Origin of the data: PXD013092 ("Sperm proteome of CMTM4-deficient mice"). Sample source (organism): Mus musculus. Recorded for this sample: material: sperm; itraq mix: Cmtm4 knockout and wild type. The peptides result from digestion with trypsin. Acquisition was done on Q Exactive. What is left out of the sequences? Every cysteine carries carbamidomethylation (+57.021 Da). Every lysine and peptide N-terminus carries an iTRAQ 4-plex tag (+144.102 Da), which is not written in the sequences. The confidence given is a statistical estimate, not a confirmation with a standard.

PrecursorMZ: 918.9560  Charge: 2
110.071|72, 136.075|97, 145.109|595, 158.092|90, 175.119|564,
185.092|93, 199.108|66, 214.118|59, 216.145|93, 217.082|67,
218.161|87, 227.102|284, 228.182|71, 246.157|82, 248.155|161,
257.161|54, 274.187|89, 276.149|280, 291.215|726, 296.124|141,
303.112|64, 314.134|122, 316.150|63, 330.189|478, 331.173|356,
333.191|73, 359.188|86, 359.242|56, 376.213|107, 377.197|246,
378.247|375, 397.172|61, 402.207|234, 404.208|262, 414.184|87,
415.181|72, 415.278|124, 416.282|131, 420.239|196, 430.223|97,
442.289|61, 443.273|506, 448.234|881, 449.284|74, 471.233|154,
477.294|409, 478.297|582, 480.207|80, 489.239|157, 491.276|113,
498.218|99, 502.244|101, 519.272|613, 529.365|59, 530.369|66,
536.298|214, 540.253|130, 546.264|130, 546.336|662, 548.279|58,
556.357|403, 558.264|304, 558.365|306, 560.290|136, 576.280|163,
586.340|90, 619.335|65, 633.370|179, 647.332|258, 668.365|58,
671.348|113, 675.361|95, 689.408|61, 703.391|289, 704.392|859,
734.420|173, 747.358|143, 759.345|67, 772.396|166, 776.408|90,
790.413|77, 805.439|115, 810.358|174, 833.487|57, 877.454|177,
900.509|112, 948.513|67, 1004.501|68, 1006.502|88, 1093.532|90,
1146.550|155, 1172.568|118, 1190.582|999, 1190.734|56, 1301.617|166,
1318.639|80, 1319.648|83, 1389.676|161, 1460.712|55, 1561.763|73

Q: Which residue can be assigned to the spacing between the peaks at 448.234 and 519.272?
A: Observed difference: 71.038. Matching residue: alanine (A). Residue mass: 71.037.

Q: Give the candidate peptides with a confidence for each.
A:
1) MTAAQPSETTVGNMVR	99%

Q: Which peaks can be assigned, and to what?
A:
  145.109 whole tag
  158.092 y1-NH3
  175.119 y1
  248.155 a1
  257.161 y2-NH3
  274.187 y2
  276.149 b1
  296.124 internal PSE-H2O
  303.112 internal GNM
  314.134 internal PSE
  359.188 b2-H2O
  377.197 b2
  415.181 internal PSET
  420.239 a3
  430.223 b3-H2O
  448.234 b3
  491.276 a4
  502.244 y4-NH3
  519.272 b4
  619.335 a5
  647.332 b5
  675.361 y6
  776.408 y7
  877.454 y8
  1006.502 y9
  1093.532 y10
  1172.568 y11-H2O
  1190.582 y11
  1301.617 b12-NH3
  1318.639 b12
  1319.648 b12 iso1
  1389.676 y13
  1460.712 y14
  1561.763 y15

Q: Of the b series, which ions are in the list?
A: b1, b2, b3, b4, b5 and b12.

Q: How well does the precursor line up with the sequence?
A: Theoretical m/z = 918.9569, thus error = -0.9 ppm.